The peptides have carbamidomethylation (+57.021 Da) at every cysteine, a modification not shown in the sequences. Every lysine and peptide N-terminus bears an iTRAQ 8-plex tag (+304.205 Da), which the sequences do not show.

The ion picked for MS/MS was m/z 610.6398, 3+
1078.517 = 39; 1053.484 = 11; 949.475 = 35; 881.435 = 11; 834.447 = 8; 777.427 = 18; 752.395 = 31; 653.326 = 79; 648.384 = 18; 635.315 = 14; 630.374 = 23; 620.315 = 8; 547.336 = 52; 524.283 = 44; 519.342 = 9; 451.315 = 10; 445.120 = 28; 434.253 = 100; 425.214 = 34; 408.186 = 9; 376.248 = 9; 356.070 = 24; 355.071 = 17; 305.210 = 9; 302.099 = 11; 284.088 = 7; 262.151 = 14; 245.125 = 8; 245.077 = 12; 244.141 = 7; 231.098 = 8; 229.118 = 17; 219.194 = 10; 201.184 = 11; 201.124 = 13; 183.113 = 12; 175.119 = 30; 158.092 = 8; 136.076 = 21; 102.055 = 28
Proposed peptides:
- EITEGDEVEVYSR	very high, 99%
Formula: C71[13C]7H124N19[15N]O30
Precursor error: -1.2 ppm
Explained intensity: 85%
Cleavages seen: 12 of 12
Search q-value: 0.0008
Residues whose order the peaks leave open: none
Interpreted peaks:
102.06: Imm-E
136.08: Imm-Y
158.09: y1-17
175.12: y1
201.12: int EV-28
229.12: int EV
231.10: int TE
244.14: y2-18
245.08: int DE
245.13: y2-17
262.15: y2
284.09: int EGD-18
302.10: int EGD
305.21: tag ion
408.19: y3-17
425.21: y3
434.25: b1
519.34: a2
524.28: y4
547.34: b2
630.37: b3-18
635.32: y5-18
648.38: b3
653.33: y5
752.40: y6
777.43: b4
834.45: b5
881.44: y7
949.48: b6
1053.48: y9
1078.52: b7

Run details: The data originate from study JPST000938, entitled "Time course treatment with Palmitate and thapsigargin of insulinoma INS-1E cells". The biological material was derived from Rattus rattus. Conditions of this sample: material: INS-1E insulinoma cells; strain: INS-1E. The protease used was trypsin. Setup: LTQ Orbitrap Velos, HCD.